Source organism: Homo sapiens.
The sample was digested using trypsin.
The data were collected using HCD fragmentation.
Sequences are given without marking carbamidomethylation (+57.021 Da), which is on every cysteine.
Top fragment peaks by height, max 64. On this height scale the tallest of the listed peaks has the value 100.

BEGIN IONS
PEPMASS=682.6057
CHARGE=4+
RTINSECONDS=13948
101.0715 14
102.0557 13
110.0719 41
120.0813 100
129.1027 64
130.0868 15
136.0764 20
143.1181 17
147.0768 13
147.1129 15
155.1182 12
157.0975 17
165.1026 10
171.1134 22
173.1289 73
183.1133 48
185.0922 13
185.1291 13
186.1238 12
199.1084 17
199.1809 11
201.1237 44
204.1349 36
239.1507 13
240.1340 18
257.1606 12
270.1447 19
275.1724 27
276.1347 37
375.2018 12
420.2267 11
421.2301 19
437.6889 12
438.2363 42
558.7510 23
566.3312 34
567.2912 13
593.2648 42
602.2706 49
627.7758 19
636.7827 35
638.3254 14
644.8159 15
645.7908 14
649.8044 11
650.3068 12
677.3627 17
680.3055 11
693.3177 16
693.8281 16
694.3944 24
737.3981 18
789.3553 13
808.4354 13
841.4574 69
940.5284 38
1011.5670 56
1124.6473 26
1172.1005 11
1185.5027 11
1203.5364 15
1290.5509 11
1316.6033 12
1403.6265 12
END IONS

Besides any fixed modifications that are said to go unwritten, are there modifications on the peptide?
None to report.

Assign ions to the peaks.
147.1129: y1 +K; 204.1349: y2 +G; 275.1724: y3 +A; 438.2363: y4 +Y; 566.3312: y5 +K; 694.3944: y6 +Q; 841.4574: y7 +F; 421.2301: y7 2+; 940.5284: y8 +V; 1011.5670: y9 +A; 1124.6473: y10 +I; 1172.1005: y20 2+; 201.1237: b2 +IS; 129.1027: y1-H2O; 130.0868: y1-NH3; 186.1238: y2-H2O; 257.1606: y3-H2O; 420.2267: y4-H2O; 677.3627: y6-NH3; 183.1133: b2-H2O; 270.1447: b3-H2O; 693.3177: b12-H2O 2+; 173.1289: a2; 143.1181: AV-CO internal; 157.0975: SP-CO internal; 171.1134: AV internal; 185.0922: SP internal; 185.1291: IA internal; 199.1084: PT internal; 276.1347: FQ internal; 375.2018: VFQ internal; 567.2912: FQKY internal; 101.0715: immonium Q; 102.0557: immonium E; 120.0813: immonium F; 136.0764: immonium Y

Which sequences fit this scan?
{"ISSPTETERCIESLIAVFQKYAGK": "confident, 99%"}

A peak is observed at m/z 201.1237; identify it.
The m/z 201.1237 peak is b2, meaning the first 2 residues (IS), charge 1+.

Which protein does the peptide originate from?
Protein S100-A11 (S100A11, P31949), residues 4 to 27.

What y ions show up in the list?
y1, y2, y3, y4, y5, y6, y7, y8, y9, y10 and y20.